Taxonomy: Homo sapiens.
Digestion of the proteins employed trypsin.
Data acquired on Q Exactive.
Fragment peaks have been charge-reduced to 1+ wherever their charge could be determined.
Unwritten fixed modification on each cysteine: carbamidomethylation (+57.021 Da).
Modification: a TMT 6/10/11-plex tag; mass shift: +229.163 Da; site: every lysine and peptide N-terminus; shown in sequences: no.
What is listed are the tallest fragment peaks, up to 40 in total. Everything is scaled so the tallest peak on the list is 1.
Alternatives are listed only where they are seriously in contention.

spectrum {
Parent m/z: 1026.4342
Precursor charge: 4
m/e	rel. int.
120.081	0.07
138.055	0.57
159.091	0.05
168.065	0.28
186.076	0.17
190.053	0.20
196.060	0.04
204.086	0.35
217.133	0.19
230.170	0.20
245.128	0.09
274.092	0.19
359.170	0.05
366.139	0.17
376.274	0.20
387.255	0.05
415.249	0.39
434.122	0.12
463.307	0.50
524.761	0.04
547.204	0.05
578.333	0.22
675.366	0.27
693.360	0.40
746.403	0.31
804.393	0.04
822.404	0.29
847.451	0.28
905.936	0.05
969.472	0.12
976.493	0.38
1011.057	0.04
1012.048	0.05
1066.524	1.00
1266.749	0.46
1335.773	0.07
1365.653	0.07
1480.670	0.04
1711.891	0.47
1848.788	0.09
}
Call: GQPYATEWS(ph)DDESGNPFGGSETN(deam)GGANPFEDDSK with an M+1 precursor (prob. 0.70); GQPYATEWS(ph)DDESGNPFGGSETNGGANPFEDDSK with an M+2 precursor (prob. 0.05); GQPYATEWSDDES(ph)GNPFGGSETNGGANPFEDDSK with an M+2 precursor (prob. 0.05)
Source protein: Protein kinase C and casein kinase substrate in neurons protein 1 (PACSIN1, Q9BY11) | Position in protein: 353-386 | Protein's organism: Homo sapiens | Neutral mass: 4101.708 Da (M+1 peak)
Marked peaks under the best match: {"y7": 1066.524, "y2": 463.307, "y4": 693.360, "b2": 415.249, "b7": 976.493, "b5": 746.403, "y5": 822.404, "b6": 847.451, "b4": 675.366, "y3": 578.333, "whole tag": 230.170, "y1": 376.274, "int PF-CO": 217.133, "y6": 969.472, "b15-H3PO4": 1848.788, "int PF": 245.128, "y11": 1365.653, "immonium F": 120.081, "int NPF": 359.170, "immonium W": 159.091, "a2": 387.255, "y12": 1480.670, "y5-H2O": 804.393, "y7-H2O++": 524.761}